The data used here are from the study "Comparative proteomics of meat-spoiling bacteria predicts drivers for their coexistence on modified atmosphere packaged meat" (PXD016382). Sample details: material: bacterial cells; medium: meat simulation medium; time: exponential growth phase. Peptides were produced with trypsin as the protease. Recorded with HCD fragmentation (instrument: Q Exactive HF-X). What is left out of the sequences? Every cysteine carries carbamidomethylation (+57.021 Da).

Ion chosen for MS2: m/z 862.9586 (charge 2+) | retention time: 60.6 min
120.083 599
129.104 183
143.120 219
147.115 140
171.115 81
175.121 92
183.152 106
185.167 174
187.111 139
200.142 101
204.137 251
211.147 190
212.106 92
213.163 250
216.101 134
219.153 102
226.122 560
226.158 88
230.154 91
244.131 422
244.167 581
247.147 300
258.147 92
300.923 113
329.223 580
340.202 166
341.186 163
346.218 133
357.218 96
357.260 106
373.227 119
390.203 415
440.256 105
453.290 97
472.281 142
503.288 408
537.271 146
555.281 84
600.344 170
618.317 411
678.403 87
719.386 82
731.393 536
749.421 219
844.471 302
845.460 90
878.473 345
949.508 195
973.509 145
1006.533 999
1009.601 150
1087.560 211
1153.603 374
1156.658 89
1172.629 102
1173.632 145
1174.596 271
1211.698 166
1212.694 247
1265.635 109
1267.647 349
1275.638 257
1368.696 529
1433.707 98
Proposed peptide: VSGITNFGAFIDLGEGK [0.99]
Mods: none
Molecular formula: C78H121N19O25
Precursor error: +14.2 ppm
Cleavages seen: 13 of 16
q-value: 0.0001
Precursor neutral mass: 1723.903 Da
Peaks accounted for: y1 (147.12); y2 (204.14); y4 (390.20); y5 (503.29); y6 (618.32); y8 (878.47); y9 (949.51); y10 (1006.53); y11 (1153.60); y12 (1267.65); y13 (1368.70); b2 (187.11); b3 (244.13); b4 (357.22); b7 (719.39); y1-H2O (129.10); b3-H2O (226.12); b5-H2O (440.26); b6-NH3 (555.28); a4 (329.22); internal GI-CO (143.12); internal GI (171.12); internal TN (216.10); internal SGI (258.15); Imm-F (120.08)
Probably mixed in: IPNKPQLAFFSATSNELMQDLPK (3+), giving b2 (211.15); y2 (244.17); b4 (453.29); y4 (472.28); y5 (600.34); b6 (678.40); y7 (844.47); y8 (973.51); b9 (1009.60); y9 (1087.56); y10 (1174.60); y11 (1275.64); y13 (1433.71)